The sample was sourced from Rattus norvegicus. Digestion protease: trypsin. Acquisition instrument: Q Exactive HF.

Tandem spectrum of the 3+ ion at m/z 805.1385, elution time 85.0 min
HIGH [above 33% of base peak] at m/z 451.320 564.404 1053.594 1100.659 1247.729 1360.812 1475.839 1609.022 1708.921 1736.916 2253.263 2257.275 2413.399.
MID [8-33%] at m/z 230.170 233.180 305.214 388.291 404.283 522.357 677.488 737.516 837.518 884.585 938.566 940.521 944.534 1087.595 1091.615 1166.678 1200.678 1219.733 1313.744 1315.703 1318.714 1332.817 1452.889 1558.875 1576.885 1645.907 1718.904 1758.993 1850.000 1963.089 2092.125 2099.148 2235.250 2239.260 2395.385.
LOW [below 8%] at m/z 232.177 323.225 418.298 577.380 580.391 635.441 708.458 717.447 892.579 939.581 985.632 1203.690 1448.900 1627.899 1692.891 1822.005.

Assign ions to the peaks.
[(451.320, "y1"), (564.404, "y2"), (677.488, "y3"), (837.518, "y4"), (938.566, "y5"), (1053.594, "y6"), (1166.678, "y7"), (1313.744, "y8"), (737.516, "b1"), (884.585, "b2"), (985.632, "b3"), (1100.659, "b4"), (1247.729, "b5"), (1360.812, "b6"), (1475.839, "b7"), (1576.885, "b8"), (1736.916, "b9"), (1850.000, "b10"), (1963.089, "b11"), (1558.875, "b8-H2O"), (1718.904, "b9-H2O"), (1219.733, "a5"), (1332.817, "a6"), (1708.921, "a9"), (1822.005, "a10"), (2413.399, "p"), (305.214, "intact tag")]

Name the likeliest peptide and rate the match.
[TMTpro]-K[TMTpro]FTDFIDTC[Carbamidomethyl]LIK[TMTpro]
Match probability: 0.99

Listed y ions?
y1, y2, y3, y4, y5, y6, y7 and y8.

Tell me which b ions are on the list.
b1, b2, b3, b4, b5, b6, b7, b8, b9, b10 and b11.